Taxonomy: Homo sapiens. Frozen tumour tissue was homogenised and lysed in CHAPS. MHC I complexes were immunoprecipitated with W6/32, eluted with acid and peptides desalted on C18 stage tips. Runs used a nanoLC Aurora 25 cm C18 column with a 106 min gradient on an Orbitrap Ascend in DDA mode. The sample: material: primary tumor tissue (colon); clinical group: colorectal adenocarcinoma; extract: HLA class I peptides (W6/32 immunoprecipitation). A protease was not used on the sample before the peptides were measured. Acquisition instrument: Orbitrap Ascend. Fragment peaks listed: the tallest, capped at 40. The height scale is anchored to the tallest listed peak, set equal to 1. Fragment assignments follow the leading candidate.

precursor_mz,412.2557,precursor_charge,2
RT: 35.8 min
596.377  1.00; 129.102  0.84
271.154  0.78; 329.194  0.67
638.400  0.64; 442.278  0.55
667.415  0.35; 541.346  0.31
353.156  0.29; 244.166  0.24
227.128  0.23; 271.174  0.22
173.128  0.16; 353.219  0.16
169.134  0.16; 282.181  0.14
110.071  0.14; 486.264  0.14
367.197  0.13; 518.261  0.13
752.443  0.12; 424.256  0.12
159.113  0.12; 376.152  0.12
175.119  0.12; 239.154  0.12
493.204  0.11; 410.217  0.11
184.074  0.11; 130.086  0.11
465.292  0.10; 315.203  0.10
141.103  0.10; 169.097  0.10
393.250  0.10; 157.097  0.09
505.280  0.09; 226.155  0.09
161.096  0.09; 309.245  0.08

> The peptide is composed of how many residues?
9 amino acid residues.

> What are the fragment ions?
a2 129.102 | y1-NH3 130.086 | b2 157.097 | y2-H2O 226.155 | y2 244.166 | internal-PAL 282.181 | y3 315.203 | internal-APAL 353.219 | y6 596.377 | y7 667.415

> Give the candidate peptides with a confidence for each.
GVAPALAPK
Chance of being right: 99%

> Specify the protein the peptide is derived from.
ADP-ribosylation factor-binding protein GGA3 (GGA3, Q9NZ52), residues 487 to 495.

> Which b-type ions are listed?
b2.